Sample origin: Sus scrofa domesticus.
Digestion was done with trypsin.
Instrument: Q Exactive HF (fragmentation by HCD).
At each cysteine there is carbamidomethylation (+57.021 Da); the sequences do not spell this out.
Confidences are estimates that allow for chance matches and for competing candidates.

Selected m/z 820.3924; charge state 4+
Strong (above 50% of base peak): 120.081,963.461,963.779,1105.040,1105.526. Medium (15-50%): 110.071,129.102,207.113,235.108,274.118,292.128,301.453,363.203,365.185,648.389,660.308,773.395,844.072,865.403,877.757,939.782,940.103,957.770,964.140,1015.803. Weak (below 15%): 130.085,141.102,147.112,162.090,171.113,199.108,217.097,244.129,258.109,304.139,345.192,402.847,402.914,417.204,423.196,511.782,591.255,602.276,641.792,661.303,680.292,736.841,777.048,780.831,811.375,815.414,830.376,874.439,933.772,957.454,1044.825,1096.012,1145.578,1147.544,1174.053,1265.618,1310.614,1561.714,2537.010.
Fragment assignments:
147.112: y1 +K
365.185: y3 +SM
660.308: y6 +SHA
736.841: y15++
865.403: y18++ +AVS
963.461: y20++ +PV
1105.040: y23++ +PSV
1265.618: y26++ +PSH
844.072: y26+++
877.757: y27+++ +T
939.782: y29+++ +GE
235.108: b2 +FS
292.128: b3 +G
773.395: b25+++
1044.825: b33+++
129.102: y1-H2O
130.085: y1-NH3
1310.614: y13-H2O
1096.012: y23-H2O++
217.097: b2-H2O
274.118: b3-H2O
207.113: a2
171.113: internal VA
199.108: internal TP
244.129: internal SGV
258.109: internal AGE
423.196: internal TPSH
110.071: Imm-H
120.081: Imm-F
Best hit: FSGVAGETPSHPSVPVAVSSGPGRGDADSHASMK [fairly confident, 90%]
Formula: C138H216N42O49S
Intensity explained: 56%
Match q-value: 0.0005
Precursor neutral mass: 3277.540 Da
Order not shown by the fragments: F1-S2, V4-A5, G6-E7, P9-H11, P12-V14, P15-V16, A17-S19, S20-G25, D26-D28, S29-A31, S32-M33